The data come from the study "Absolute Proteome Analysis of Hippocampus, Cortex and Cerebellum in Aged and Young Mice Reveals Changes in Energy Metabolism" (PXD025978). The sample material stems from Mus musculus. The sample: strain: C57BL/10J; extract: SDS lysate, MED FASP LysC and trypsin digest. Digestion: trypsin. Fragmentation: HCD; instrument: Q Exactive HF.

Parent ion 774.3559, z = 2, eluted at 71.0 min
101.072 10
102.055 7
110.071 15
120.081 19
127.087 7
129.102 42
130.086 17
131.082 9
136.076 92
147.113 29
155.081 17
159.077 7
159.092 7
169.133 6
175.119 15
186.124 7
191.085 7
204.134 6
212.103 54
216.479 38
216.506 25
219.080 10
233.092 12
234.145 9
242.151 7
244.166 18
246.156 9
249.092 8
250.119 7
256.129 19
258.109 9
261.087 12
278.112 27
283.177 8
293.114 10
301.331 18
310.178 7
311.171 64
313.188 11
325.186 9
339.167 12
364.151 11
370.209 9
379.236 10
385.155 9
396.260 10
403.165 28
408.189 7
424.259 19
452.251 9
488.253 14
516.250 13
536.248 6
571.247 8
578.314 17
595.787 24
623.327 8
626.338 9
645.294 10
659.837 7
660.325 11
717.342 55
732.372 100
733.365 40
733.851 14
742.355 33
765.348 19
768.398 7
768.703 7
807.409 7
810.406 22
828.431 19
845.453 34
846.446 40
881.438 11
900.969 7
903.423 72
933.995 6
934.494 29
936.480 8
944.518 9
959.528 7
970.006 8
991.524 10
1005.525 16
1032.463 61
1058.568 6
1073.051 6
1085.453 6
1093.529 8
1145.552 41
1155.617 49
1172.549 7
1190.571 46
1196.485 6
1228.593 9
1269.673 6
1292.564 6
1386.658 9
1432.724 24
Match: PGTM[+15.9949]IEWGNNWAR 0.99
Elemental formula: C68H98N20O20S
Calculated mass: 1546.6987 Da
Error: -0.9 ppm
Share of listed intensity explained: 26%
Bonds covered: 9 of 12
Protein match: Protein NipSnap homolog 1 (Nipsnap1, O55125)
Position in protein: 194-206
Interpreted peaks: 175.12 = y1, 246.16 = y2, 660.33 = y5, 717.34 = y6, 903.42 = y7, 1032.46 = y8, 1145.55 = y9, 155.08 = b2, 256.13 = b3, 403.17 = b4, 516.25 = b5, 645.29 = b6, 1228.59 = y10-CH4SO, 1386.66 = y12-CH4SO, 339.17 = b4-CH4SO, 385.16 = b4-H2O, 452.25 = b5-CH4SO, 127.09 = a2, 488.25 = a5, 742.36 = prec-CH4SO++, 765.35 = prec-H2O++, 102.06 = immonium E, 159.09 = immonium W